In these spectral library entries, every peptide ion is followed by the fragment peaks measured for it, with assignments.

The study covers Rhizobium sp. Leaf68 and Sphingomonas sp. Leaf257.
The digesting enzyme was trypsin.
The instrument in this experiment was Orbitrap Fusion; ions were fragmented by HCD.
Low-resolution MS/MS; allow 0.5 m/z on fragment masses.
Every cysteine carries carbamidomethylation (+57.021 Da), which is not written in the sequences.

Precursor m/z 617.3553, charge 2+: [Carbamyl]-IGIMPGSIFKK
[776.53,100%] <y7+>
[327.17,56%] <b3+>
[907.59,47%] <y8+>
[129.13,39%] <a1+>
[299.19,32%] <a3+>
[214.11,32%] <b2+>
[147.08,26%] <y1+>
[591.06,26%]
[735.14,24%]
[656.75,23%]
[454.28,19%] <y8++>
[563.54,18%]
[777.47,18%] <y7+ isotope>
[595.91,17%]
[630.33,16%]
[284.18,15%]
[171.00,15%]
[388.69,13%] <y7++>
[157.07,13%] <b1+>
[183.14,13%]
[736.03,12%]
[678.57,11%]
[591.82,11%]
[1077.67,10%] <y10+>
[175.14,9%]
[143.13,9%]
[539.26,8%] <y10++>
[422.20,8%] <y3+>
[679.54,8%]
[554.66,8%]
[908.54,8%] <y8+ isotope>
[219.05,7%]
[415.19,7%]
[120.12,7%] <immonium F>
[622.46,7%] <y5+>
[275.15,7%] <y2+>
[555.73,7%]
[274.11,7%]
[749.83,7%]
[484.14,6%]
Conf.: 0.90